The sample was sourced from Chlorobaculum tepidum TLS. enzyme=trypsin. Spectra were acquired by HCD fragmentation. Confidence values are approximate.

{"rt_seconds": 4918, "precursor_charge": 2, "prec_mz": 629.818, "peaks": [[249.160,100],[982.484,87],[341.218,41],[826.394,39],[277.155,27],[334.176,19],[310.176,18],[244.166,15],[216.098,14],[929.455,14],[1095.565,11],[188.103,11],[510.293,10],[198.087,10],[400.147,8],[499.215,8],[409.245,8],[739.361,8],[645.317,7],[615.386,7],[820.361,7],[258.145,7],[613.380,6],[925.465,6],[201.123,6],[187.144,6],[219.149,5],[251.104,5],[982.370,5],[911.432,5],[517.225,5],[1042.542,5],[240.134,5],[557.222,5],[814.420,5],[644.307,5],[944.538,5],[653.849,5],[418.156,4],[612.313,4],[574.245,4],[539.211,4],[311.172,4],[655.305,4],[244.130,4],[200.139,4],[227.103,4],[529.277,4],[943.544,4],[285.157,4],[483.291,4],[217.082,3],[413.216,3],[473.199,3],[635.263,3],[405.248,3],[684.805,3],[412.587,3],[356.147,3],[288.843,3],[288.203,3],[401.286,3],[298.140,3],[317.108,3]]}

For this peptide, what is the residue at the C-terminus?
Lysine, symbol K.

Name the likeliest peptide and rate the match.
YLGVSNDTVYK
Confidence: 0.99

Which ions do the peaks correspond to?
201.123 [internal TV] | 217.082 [internal DT] | 244.130 [internal GVS] | 249.160 [a2] | 277.155 [b2] | 310.176 [y2] | 317.108 [internal SND] | 334.176 [b3] | 409.245 [y3] | 418.156 [internal SNDT] | 510.293 [y4] | 739.361 [y6] | 826.394 [y7] | 925.465 [y8] | 982.484 [y9] | 1095.565 [y10]